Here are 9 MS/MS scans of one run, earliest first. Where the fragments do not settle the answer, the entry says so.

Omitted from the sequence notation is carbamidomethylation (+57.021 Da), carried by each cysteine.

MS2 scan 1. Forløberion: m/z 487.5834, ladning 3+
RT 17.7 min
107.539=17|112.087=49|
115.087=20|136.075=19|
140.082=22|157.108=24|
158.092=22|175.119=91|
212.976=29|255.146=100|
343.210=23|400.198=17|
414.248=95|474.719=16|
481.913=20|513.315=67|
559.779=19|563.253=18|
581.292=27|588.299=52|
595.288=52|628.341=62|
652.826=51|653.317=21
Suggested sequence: unknown

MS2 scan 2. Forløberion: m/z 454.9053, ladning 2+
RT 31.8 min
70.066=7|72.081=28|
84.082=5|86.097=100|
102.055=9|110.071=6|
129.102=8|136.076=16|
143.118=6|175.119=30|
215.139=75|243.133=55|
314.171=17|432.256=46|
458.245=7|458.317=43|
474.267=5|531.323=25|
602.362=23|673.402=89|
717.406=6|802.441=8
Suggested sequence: no peptide assigned

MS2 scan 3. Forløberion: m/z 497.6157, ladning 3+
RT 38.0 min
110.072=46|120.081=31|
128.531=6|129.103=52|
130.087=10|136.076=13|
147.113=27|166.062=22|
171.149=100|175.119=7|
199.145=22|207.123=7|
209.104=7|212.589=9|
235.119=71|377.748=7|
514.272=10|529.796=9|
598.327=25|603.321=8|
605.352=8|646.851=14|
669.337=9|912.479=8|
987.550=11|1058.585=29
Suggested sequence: VVPHAELEREALK
Probability correct: 90%
Peak identities: 147.11: y1, 987.55: y8, 1058.59: y9, 529.80: y9++, 598.33: y10++, 646.85: y11++, 199.15: b2, 129.10: y1-H2O, 130.09: y1-NH3, 171.15: a2, 207.12: internal PH-CO, 209.10: internal HA, 235.12: internal PH, 110.07: imm(H)

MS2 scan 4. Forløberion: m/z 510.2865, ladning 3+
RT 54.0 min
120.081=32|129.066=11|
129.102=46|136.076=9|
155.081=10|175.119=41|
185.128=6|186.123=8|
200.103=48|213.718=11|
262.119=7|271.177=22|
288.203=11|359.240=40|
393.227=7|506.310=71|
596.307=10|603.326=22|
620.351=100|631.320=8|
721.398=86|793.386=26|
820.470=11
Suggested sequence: KKGLNVNDAVTDVR
Probability correct: 60%
Runners-up: another sequence or form [40%]
Peak identities: 175.12: y1, 129.10: b2++, 271.18: b5++
Looks chimeric with: AGAVSQLAFR (2+, m/z 510.29): 129.07: b2, 200.10: b3, 393.23: y3, 506.31: y4, 721.40: y6, 820.47: y7

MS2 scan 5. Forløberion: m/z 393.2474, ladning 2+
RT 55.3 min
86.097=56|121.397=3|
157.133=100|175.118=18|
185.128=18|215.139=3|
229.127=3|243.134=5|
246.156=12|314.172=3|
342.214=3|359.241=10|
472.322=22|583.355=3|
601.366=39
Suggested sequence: AIELLAR
Probability correct: 70%
Runners-up: AIEILAR [25%]
Mass alone cannot separate the I and L versions.
Peak identities (top candidate): 175.12: y1, 246.16: y2, 359.24: y3, 472.32: y4, 601.37: y5, 185.13: b2, 314.17: b3, 229.13: y2-NH3, 342.21: y3-NH3, 583.36: y5-H2O, 157.13: a2, 215.14: internal IE-CO, 243.13: internal IE, 86.10: imm(L/I)

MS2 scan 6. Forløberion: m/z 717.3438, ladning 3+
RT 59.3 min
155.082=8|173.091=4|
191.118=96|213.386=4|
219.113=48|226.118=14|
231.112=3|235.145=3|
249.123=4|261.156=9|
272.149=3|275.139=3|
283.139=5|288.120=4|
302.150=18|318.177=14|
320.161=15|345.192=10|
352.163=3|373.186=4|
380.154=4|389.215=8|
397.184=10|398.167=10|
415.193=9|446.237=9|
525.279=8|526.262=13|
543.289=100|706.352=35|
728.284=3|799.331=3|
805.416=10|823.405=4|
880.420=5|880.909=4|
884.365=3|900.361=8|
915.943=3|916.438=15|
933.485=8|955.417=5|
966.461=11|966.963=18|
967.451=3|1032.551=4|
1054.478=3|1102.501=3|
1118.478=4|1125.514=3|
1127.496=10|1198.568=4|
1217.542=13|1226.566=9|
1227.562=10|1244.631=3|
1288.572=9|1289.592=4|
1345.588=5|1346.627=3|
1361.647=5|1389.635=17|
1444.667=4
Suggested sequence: unassigned

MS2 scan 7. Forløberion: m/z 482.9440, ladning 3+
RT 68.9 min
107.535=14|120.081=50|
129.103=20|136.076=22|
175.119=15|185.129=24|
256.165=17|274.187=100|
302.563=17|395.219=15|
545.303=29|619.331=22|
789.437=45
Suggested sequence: RHPLDLGLVGDVR
Probability correct: 90%
Peak identities: 175.12: y1, 274.19: y2, 545.30: y5, 619.33: b5, 789.44: b7, 395.22: b7++

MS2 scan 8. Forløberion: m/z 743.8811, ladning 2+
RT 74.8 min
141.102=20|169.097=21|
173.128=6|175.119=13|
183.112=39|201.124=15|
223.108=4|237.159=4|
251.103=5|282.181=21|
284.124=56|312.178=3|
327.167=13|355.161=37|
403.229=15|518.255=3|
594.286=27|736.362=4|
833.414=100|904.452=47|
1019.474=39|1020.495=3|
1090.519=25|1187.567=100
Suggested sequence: VTVPADAPFADVER
Probability correct: 99%
Peak identities: 175.12: y1, 403.23: y3, 518.26: y4, 736.36: y6, 833.41: y7, 904.45: y8, 1019.47: y9, 1090.52: y10, 1187.57: y11, 594.29: y11++, 201.12: b2, 183.11: b2-H2O, 282.18: b3-H2O, 173.13: a2, 141.10: internal PA-CO, 169.10: internal PA, 284.12: internal PAD, 355.16: internal PADA

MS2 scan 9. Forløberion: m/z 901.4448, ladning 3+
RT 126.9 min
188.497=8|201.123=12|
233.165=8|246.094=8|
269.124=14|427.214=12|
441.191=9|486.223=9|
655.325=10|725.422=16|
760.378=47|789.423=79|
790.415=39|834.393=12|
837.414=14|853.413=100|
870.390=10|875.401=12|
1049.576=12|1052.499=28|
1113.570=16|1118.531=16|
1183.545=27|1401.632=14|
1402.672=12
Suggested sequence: no reliable match

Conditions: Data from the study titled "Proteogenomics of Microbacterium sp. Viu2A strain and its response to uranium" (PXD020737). Organism(s): Microbacterium sp. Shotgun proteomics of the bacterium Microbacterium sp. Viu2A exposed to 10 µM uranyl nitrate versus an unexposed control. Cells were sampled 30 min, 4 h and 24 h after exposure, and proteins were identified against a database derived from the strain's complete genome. Recorded for this sample: strain: Viu2A. Proteins were digested with trypsin. The mass spectrometer was Q Exactive HF.